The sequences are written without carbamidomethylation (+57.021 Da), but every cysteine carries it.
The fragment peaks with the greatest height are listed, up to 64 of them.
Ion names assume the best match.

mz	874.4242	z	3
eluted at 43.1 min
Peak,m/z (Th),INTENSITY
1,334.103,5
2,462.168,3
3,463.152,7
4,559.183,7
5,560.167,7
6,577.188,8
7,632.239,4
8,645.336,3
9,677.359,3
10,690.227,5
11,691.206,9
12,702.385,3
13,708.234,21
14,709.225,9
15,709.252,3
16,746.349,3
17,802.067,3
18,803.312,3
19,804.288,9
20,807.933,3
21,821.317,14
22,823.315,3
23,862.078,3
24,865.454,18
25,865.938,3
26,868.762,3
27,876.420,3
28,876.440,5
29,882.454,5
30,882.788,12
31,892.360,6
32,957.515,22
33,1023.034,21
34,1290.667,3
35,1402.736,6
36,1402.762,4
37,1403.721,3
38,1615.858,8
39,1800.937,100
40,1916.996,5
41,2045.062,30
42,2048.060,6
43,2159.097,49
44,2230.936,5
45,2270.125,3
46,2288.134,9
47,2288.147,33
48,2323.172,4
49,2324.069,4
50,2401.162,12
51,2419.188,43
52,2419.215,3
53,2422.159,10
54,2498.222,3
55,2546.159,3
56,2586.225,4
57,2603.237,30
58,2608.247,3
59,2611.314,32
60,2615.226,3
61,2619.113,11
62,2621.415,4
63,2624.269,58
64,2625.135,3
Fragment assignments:
ion	m/z
b4	463.152
b5-H2O	559.183
b5-NH3	560.167
b5	577.188
y11++	645.336
y6	677.359
b6-H2O	690.227
b6-NH3	691.206
b6	708.234
b7-H2O	803.312
b7-NH3	804.288
b7	821.317
y15++	865.454
b8	892.360
y17++	957.515
y18++	1023.034
y12	1402.736
y14	1615.858
y16	1800.937
y18	2045.062
y19	2159.097
y20-H2O	2270.125
y20	2288.147
y21-H2O	2401.162
y21	2419.188
Candidate sequences:
- SDMQ(deam)NMIANNVIVENRNPQGFTK [80%]
- SDMQN(deam)MIANNVIVENRNPQGFTK [20%]
The peaks do not settle the modification site.
Source protein: RHS repeat-associated core domain-containing protein (D1632_15395, A0A3M7L9P9) | Location: 331-353 | Species: Chryseobacterium nematophagum | Neutral mass: 2620.251 Da

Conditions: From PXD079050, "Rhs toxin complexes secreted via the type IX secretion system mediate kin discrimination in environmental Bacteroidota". Sample: Chryseobacterium nematophagum. Sample conditions: material: culture supernatant (secreted proteins); genotype: wild type; time: overnight culture; extract: TCA precipitation. Peptides were produced with trypsin as the protease. The peptides were measured on timsTOF HT.